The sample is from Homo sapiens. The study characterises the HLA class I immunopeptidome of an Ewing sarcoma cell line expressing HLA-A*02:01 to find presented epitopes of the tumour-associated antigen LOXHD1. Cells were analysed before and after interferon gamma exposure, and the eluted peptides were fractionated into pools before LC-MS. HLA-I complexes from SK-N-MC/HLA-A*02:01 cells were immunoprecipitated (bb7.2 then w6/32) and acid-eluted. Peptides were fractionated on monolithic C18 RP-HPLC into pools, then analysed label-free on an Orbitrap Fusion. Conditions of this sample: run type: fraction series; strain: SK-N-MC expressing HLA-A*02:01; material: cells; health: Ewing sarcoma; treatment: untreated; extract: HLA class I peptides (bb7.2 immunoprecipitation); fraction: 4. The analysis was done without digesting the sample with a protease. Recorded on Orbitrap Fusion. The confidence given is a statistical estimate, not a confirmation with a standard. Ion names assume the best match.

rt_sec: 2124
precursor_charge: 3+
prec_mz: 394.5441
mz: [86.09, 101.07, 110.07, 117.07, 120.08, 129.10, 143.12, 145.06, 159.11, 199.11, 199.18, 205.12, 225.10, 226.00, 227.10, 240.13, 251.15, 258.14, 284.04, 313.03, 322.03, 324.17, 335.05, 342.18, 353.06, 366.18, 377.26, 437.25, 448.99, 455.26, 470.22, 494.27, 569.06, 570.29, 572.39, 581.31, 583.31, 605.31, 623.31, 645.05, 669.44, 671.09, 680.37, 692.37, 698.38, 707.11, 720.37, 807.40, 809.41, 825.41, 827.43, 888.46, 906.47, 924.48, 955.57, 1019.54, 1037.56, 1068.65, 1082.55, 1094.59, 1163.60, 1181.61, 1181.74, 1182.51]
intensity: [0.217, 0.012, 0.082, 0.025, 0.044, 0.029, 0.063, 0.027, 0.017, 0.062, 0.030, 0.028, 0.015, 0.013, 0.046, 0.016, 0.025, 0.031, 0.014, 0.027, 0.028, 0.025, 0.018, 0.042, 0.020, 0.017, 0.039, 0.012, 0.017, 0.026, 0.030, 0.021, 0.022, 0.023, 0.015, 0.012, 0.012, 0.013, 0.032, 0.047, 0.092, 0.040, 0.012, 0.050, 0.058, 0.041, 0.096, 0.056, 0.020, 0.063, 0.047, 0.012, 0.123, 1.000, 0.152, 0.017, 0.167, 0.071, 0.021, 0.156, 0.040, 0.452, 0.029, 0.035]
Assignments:
y8 924.48
p 1181.61
y9 1037.56
y10 1094.59
y8-H2O 906.47
int PEKDLH 720.37
imm(H) 110.07
int PE-CO 199.11
y6 698.38
y7 827.43
int PE 227.10
y3 342.18
b3 258.14
int PEKD 470.22
y2 205.12
b2 145.06
y4 455.26
a2 117.07
int LH 251.15
y3-H2O 324.17
y5 570.29
int KDLH 494.27
y7-H2O 809.41
int DLH 366.18
y9-H2O 1019.54
b3-H2O 240.13
int HS 225.10
y6-H2O 680.37
y4-H2O 437.25
int PEKDL 583.31
Peptide: SGIPEKDLHSV (99%)
Monoisotopic mass: 1180.6088 Da
Precursor mass error: +1.4 ppm
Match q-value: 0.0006
From protein: Polyamine-modulated factor 1 (PMF1, Q6P1K2)
Taxon: Homo sapiens
Neutral mass: 1180.610 Da
Residues the ladder does not order: S10-V11